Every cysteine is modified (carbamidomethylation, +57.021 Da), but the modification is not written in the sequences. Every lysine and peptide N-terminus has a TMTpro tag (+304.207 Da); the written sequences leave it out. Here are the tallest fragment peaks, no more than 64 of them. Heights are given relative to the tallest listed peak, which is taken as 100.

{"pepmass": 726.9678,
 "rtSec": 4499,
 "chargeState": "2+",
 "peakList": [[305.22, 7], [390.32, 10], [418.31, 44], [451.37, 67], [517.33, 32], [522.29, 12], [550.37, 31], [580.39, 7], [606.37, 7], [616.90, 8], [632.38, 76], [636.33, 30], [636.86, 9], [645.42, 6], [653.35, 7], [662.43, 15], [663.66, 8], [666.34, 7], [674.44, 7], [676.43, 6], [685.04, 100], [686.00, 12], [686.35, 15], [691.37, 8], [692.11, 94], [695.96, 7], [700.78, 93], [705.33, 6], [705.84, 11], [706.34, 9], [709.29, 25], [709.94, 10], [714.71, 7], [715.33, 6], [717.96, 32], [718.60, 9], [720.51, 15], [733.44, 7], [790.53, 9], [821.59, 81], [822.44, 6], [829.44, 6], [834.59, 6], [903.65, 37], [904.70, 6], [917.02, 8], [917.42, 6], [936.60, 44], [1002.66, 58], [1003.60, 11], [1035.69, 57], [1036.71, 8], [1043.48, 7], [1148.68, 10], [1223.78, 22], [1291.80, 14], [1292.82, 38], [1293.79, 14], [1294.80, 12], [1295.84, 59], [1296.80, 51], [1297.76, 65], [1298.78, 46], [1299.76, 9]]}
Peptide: LVDTGLVK (prob. 0.99)
Elemental formula: C54[13C]14H119N11[15N]4O18
Monoisotopic mass: 1451.9209 Da
Mass error: +0.1 ppm
Intensity explained: 41%
Bonds covered: 7 of 7
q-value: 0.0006
Specificity: one end was not made by the enzyme
Assigned peaks: 390.32 -> a1, 418.31 -> b1, 451.37 -> y1, 517.33 -> b2, 550.37 -> y2, 632.38 -> b3, 645.42 -> y3-H2O, 715.33 -> b4-H2O, 717.96 -> parent-H2O^2, 720.51 -> y4, 733.44 -> b4, 790.53 -> b5, 821.59 -> y5, 822.44 -> y5 iso1, 903.65 -> b6, 904.70 -> b6 iso1, 936.60 -> y6, 1002.66 -> b7, 1003.60 -> b7 iso1, 1035.69 -> y7, 1036.71 -> y7 iso1

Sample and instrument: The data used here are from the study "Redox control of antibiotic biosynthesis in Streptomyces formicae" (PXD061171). The sample was obtained from Streptomyces formicae. The protease used was trypsin. Acquisition details: instrument Orbitrap Eclipse, fragmentation CID. Expect fragment mass errors of up to 0.5 m/z.